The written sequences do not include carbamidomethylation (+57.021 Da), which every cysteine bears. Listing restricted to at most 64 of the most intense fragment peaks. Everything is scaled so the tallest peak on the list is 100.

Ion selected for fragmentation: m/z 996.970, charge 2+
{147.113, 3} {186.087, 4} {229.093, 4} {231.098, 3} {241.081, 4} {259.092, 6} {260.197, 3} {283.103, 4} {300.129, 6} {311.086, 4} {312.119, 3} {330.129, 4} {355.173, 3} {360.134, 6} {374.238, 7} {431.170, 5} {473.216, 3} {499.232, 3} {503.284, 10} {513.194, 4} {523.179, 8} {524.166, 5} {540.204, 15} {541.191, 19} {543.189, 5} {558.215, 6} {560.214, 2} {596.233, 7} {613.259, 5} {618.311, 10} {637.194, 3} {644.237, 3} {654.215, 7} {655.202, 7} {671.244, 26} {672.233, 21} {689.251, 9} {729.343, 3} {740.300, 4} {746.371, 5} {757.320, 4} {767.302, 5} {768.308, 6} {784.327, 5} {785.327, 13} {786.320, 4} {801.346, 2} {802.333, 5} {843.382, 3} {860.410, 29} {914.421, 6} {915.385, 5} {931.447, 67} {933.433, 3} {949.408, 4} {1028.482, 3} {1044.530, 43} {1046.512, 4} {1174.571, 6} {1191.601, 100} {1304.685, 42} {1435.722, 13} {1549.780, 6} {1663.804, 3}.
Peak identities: 147.113 [y1 +K], 260.197 [y2 +I], 374.238 [y3 +N], 503.284 [y4 +E], 618.311 [y5 +D], 746.371 [y6 +Q], 860.410 [y7 +N], 931.447 [y8 +A], 1044.530 [y9 +I], 1191.601 [y10 +F], 1304.685 [y11 +I], 1435.722 [y12 +M], 1549.780 [y13 +N], 1663.804 [y14 +N], 259.092 [b2 +EE], 330.129 [b3 +A], 558.215 [b5 +NN], 689.251 [b6 +M], 802.333 [b7 +I], 949.408 [b8 +F], 729.343 [y6-NH3], 843.382 [y7-NH3], 914.421 [y8-NH3], 1174.571 [y10-NH3], 241.081 [b2-H2O], 312.119 [b3-H2O], 540.204 [b5-H2O], 541.191 [b5-NH3], 671.244 [b6-H2O], 672.233 [b6-NH3], 784.327 [b7-H2O], 231.098 [a2], 186.087 [AN internal], 229.093 [NN internal], 300.129 [ANN internal], 360.134 [NNM internal], 431.170 [ANNM internal], 473.216 [NNMI internal]
Proposed peptide: EEANNMIFIANQDENIK (prob. 99%)
Backbone bonds with an ion: 15 of 16; Order not fixed by the main ion series: none

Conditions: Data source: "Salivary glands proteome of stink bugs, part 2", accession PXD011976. Sample from Nezara viridula. Recorded for this sample: material: salivary glands; sex and stage: mature female; extract: soluble protein extract, trypsin digest. The proteins were cleaved with trypsin. Mass spectrometer used: Q Exactive Plus.